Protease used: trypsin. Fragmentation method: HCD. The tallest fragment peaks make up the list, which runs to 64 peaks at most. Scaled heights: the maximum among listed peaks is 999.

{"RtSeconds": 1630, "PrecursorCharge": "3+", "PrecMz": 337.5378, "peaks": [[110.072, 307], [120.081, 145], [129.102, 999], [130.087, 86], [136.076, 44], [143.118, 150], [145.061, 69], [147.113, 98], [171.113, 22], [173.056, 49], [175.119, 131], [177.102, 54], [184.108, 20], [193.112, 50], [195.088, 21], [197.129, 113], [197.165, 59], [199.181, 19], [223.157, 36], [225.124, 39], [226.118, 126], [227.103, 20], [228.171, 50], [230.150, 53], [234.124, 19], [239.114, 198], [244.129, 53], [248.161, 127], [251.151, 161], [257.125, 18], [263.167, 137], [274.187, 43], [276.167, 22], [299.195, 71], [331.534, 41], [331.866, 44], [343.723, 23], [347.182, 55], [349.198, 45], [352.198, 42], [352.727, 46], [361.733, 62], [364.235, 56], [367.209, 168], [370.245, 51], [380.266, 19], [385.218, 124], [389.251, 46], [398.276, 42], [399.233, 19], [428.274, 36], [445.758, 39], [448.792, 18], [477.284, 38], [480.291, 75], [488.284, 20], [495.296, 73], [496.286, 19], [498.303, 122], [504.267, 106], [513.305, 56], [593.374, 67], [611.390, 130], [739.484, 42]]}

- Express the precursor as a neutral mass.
  First m/z − 1.00728, then × 3: 1009.592 Da.

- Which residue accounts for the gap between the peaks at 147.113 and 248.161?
  gap=101.048; residue=threonine (T); residue mass=101.048

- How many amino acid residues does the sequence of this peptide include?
  A total of 9 residues.

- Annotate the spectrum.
  147.113 (y1 +K); 248.161 (y2 +T); 385.218 (y3 +H); 193.112 (y3 2+); 498.303 (y4 +L); 611.390 (y5 +I); 739.484 (y6 +K); 370.245 (y6 2+); 299.195 (y8 3+ +GV); 173.056 (b2 +N[Deamidated]G); 513.305 (b5 +VKI); 129.102 (y1-H2O); 130.087 (y1-NH3); 230.150 (y2-H2O); 367.209 (y3-H2O); 184.108 (y3-H2O 2+); 480.291 (y4-H2O); 593.374 (y5-H2O); 361.733 (y6-NH3 2+); 495.296 (b5-H2O); 145.061 (a2); 244.129 (a3); 331.534 (prec-H2O 3+); 331.866 (prec-NH3 3+); 352.198 (int(LHT)); 364.235 (int(ILH)); 398.276 (int(GVKI)); 110.072 (imm H)

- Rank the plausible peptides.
  N[Deamidated]GVKILHTK (prob. 99%)